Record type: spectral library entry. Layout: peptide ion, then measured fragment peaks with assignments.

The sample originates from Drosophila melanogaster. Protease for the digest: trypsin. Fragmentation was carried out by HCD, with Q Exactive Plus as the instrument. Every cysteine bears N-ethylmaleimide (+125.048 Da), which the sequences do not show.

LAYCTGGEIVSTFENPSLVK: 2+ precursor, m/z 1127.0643
(157.13,34) = a2
(185.13,104) = b2
(201.07,28)
(244.09,30) = internal EN
(246.18,96) = y2
(303.17,65)
(334.14,30)
(348.19,157) = b3
(355.20,30)
(359.27,40) = y3
(364.13,76) = internal YC-CO
(392.13,70) = internal YC
(446.30,29) = y4
(458.22,36)
(463.16,42) = internal AYC
(493.18,35) = internal YCT
(500.25,38)
(514.23,37)
(543.35,414) = y5
(546.20,28)
(548.25,45) = a4
(573.20,56)
(576.25,52) = b4
(649.30,33) = a5
(657.39,197) = y6
(659.28,44) = b5-H2O
(677.30,42) = b5
(678.31,27)
(686.28,60)
(736.26,57)
(743.34,33)
(785.35,47)
(786.43,122) = y7
(791.34,29) = b7
(807.30,31)
(849.35,55)
(856.42,26)
(892.39,51) = a8
(902.37,93) = b8-H2O
(920.38,224) = b8
(933.50,198) = y8
(948.41,45)
(975.48,35)
(1006.48,26)
(1015.45,50) = b9-H2O
(1019.45,57)
(1026.50,33)
(1033.47,177) = b9
(1034.55,211) = y9
(1035.00,37) = y18++
(1035.57,98)
(1114.53,32) = b10-H2O
(1121.58,1000) = y10
(1132.54,110) = b10
(1220.65,784) = y11
(1314.22,65)
(1333.74,461) = y12
(1371.73,46)
(1405.80,49)
(1462.78,137) = y13
(1519.80,203) = y14
(1576.82,414) = y15
(1677.87,266) = y16
(1905.92,107) = y17
Estimated confidence: high, 99%

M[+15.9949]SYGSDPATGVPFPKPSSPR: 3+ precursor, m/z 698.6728
(147.11,107)
(155.13,77)
(171.08,74) = b2-CH4SO
(175.12,113) = y1
(185.13,113)
(186.12,243)
(199.18,265)
(201.12,82)
(207.08,156) = a2
(207.11,72)
(214.12,244)
(226.16,106) = internal PK
(227.18,147)
(229.12,80)
(235.07,422) = b2
(276.10,146)
(309.20,69)
(327.20,201)
(334.14,74) = b3-CH4SO
(376.15,74)
(384.72,89) = y7++
(398.14,312) = b3
(398.24,71)
(423.15,70) = internal YGSD
(426.24,153) = internal PATGV
(439.22,71)
(506.78,269) = y9++
(537.76,70)
(543.29,234) = y5
(584.83,79) = y11++
(599.33,172)
(635.35,110) = y12++
(657.22,100) = b6
(671.28,94)
(675.34,70)
(677.34,90) = parent-CH4SO+++
(677.81,91)
(685.32,110)
(692.67,103) = parent-H2O+++
(700.34,410)
(719.40,929) = y14++
(753.39,159)
(768.44,288) = y7
(776.91,134) = y15++
(802.91,167)
(806.92,105)
(820.43,182) = y16++
(848.94,539) = y17++
(893.51,372)
(901.54,479)
(929.41,111)
(930.48,265) = y18++
(946.50,82)
(959.42,196)
(972.57,108)
(973.99,94) = y19++
(974.48,191) = y19++ isotope
(1004.54,70)
(1012.56,1000) = y9
(1072.50,263)
(1075.52,97)
(1087.60,169)
(1168.65,92) = y11
(1185.59,253)
Estimated confidence: high, 99%

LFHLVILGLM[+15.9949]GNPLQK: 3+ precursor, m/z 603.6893
(128.11,183)
(129.10,305) = y1-H2O
(130.07,230)
(130.09,218) = y1-NH3
(136.08,244)
(137.12,129)
(143.12,164) = internal LG-CO
(147.11,335) = y1
(159.09,103)
(171.11,128) = internal LG
(173.13,317)
(175.12,160)
(183.15,111)
(185.13,114)
(185.17,152)
(191.12,163)
(197.13,116)
(199.18,187) = internal IL-CO
(201.12,143)
(211.18,742)
(215.14,125)
(219.11,147)
(227.18,192) = internal IL
(231.10,130)
(233.17,232) = a2
(239.18,271)
(246.18,133)
(251.15,135) = internal HL
(258.15,198) = y2-NH3
(275.17,149) = y2
(304.16,119)
(339.20,127) = internal PLQ
(370.21,156) = y7-CH4SO++
(398.22,268) = b3
(402.21,141) = y7++
(458.75,147) = y8++
(485.31,639) = y4
(495.64,104)
(502.33,133)
(511.30,269) = b4
(550.30,225)
(610.37,565) = b5
(615.42,111)
(650.32,104)
(656.37,1000) = y6
(678.38,113)
(679.34,151)
(686.46,197)
(693.83,256)
(723.46,541) = b6
(739.41,231) = y7-CH4SO
(744.35,242)
(757.49,206)
(780.48,330)
(803.41,885) = y7
(808.38,232)
(836.54,208) = b7
(886.54,120)
(893.56,922) = b8
(951.48,139)
(966.48,532)
(973.51,238) = y9
(987.59,189)
(1006.65,187) = b9
Estimated confidence: high, 99%

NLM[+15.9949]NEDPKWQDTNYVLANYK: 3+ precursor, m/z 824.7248
(180.10,66)
(183.11,123)
(200.14,742) = a2
(213.09,112) = internal DP
(215.14,74)
(226.16,182) = internal PK
(228.13,269) = b2
(242.11,74)
(242.19,186)
(262.09,86) = internal M[+15.9949]N
(294.18,65)
(310.18,126) = y2
(311.17,81) = b3-CH4SO
(375.17,231) = b3
(424.22,194) = y3
(495.26,295) = y4
(506.16,189) = internal M[+15.9949]NED
(596.77,141)
(608.34,461) = y5
(618.26,106) = b5
(655.32,91) = internal PKWQD
(694.32,101)
(702.81,209)
(703.31,445)
(707.41,418) = y6
(733.28,160) = b6
(743.40,76)
(766.86,67)
(767.36,79)
(803.40,67)
(815.46,70)
(844.45,69)
(861.93,167) = y14-NH3++
(870.44,1000) = y14++
(883.38,65) = b14++
(919.41,175)
(927.95,130) = y15++
(931.48,102)
(937.44,101)
(953.00,123)
(984.52,222) = y8
(992.48,67) = y16++
(1017.49,83)
(1018.48,234)
(1032.54,158)
(1040.99,87) = y17-NH3++
(1049.50,441) = y17++
(1085.56,174) = y9
(1091.02,122) = y18-CH4SO++
(1114.50,100) = y18-NH3++
(1123.02,439) = y18++
(1131.57,142)
(1184.55,107)
(1191.54,87)
(1192.54,319)
(1200.59,236) = y10
(1277.65,71)
(1278.64,226)
(1328.65,135) = y11
(1403.62,74)
(1404.62,363)
(1405.62,602)
(1514.73,166) = y12
(1739.88,73) = y14
Estimated confidence: high, 99%

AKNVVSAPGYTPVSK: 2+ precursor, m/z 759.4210
(110.07,107)
(129.10,587) = y1-H2O
(137.12,101)
(147.11,89) = y1
(185.13,96)
(186.09,162)
(186.12,81) = internal NV-CO
(200.14,384) = b2
(214.12,146) = internal NV
(234.15,223) = y2
(235.11,93)
(239.10,104)
(240.13,76)
(268.13,102)
(285.16,356)
(299.06,382)
(313.19,134) = internal NVV
(314.18,184) = b3
(355.07,106)
(359.03,162)
(369.18,198)
(370.21,161)
(385.26,94) = a4
(396.22,111) = b4-NH3
(413.25,324) = b4
(415.04,102)
(420.19,108)
(429.09,105)
(430.27,492) = y4
(438.20,90)
(469.28,88)
(484.33,82) = a5
(495.29,96) = b5-NH3
(509.24,179)
(512.32,332) = b5
(531.32,120) = y5
(615.31,80) = internal PGYTPV
(653.36,80) = b7-NH3
(670.39,280) = b7
(716.34,194)
(719.34,246)
(740.43,75)
(741.42,267)
(742.33,144)
(750.84,87)
(751.34,675)
(777.32,288)
(841.38,147)
(848.36,115)
(848.45,1000) = y8
(905.38,588)
(912.42,127)
(919.49,246) = y9
(976.42,440)
(987.47,75)
(1006.52,774) = y10
(1047.46,247)
(1088.57,92) = b11
(1105.59,557) = y11
(1134.49,223)
(1171.54,112)
(1204.66,137) = y12
(1235.54,377)
(1318.70,221) = y13
Estimated confidence: high, 99%